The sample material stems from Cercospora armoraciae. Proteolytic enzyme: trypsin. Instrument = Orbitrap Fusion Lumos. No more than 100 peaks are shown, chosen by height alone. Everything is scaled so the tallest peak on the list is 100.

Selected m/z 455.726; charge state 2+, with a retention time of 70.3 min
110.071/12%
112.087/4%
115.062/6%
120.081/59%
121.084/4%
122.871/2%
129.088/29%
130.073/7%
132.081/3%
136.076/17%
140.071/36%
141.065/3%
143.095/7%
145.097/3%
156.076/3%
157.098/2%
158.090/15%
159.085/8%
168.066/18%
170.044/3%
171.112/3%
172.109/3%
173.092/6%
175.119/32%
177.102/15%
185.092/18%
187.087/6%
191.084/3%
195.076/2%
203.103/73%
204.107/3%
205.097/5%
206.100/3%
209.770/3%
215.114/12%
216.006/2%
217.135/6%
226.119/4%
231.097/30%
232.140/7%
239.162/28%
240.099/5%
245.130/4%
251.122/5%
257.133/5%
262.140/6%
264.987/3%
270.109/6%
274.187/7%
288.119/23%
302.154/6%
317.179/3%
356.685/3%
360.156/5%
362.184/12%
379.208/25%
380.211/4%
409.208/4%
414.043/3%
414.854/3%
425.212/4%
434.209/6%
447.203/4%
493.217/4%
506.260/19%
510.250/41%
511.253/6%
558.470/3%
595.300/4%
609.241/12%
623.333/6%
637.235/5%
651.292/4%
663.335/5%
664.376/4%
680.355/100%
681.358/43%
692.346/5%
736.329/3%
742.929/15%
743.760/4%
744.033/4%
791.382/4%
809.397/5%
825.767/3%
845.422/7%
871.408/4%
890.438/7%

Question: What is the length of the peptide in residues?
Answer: Peptide length = 8 residues.

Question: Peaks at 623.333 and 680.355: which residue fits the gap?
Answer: That is a gap of 57.022, so it matches glycine (G) (residue mass 57.021).

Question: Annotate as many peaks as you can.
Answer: y1 175.119, y2 232.140, y3 379.208, y4 510.250, y5 623.333, y6 680.355, y7 809.397, b2 231.097, b3 288.119, b7 736.329, y1-NH3 158.090, y2-NH3 215.114, y3-NH3 362.184, y4-NH3 493.217, y7-H2O 791.382, b3-H2O 270.109, a2 203.103, GL internal 171.112, FG-CO internal 177.102, FG internal 205.097, LM-CO internal 217.135, LM internal 245.130, GLM internal 302.154, imm. R-NH3 112.087, imm. F 120.081, imm. F iso1 121.084, a2 iso1 204.107, y3 iso1 380.211, y4 iso1 511.253, y6 iso1 681.358

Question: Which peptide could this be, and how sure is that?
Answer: TEGLMFGR (0.99)